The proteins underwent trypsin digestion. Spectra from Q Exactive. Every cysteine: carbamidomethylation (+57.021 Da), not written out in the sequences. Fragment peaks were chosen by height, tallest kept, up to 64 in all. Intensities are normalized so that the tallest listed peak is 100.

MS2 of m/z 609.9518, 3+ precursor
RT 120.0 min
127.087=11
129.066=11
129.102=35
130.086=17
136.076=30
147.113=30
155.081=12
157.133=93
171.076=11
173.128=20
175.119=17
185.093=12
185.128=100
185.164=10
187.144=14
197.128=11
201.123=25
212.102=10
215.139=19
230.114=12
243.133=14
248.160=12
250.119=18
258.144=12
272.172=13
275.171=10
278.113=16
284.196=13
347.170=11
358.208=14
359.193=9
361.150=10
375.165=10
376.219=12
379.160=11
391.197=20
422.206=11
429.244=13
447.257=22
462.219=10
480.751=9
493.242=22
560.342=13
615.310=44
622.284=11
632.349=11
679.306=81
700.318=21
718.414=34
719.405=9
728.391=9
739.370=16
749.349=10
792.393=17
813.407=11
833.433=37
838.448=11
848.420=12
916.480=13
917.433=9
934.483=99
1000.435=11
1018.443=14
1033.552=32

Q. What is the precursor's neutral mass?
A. Multiplying (m/z − 1.00728) by 3 gives a neutral mass of 1826.834 Da.

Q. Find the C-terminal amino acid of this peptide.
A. K, that is, lysine.

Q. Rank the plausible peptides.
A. GPGYTQTETTLGEAM(ox)QK
Confidence: 99%

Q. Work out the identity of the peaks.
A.
ion	m/z
a2	127.087
y1-H2O	129.102
y1-NH3	130.086
Y immonium	136.076
y1	147.113
b2	155.081
b3	212.102
y2-NH3	258.144
y2	275.171
a4	347.170
y3-CH4SO	358.208
b4	375.165
y3	422.206
y4-CH4SO	429.244
y4	493.242
y6-CH4SO	615.310
y5	622.284
y6	679.306
y7-CH4SO	728.391
y7	792.393
b10-H2O	1018.443

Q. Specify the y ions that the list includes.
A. y1, y2, y3, y4, y5, y6 and y7.

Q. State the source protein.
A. SH3 domain-containing GRB2-like 2a, endophilin A1 (sh3gl2a, Q803T6), residues 83 to 99.

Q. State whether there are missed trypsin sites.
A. Zero missed sites.

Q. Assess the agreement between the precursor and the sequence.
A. Using the theoretical m/z of 609.9525, one obtains an error of -1.1 ppm.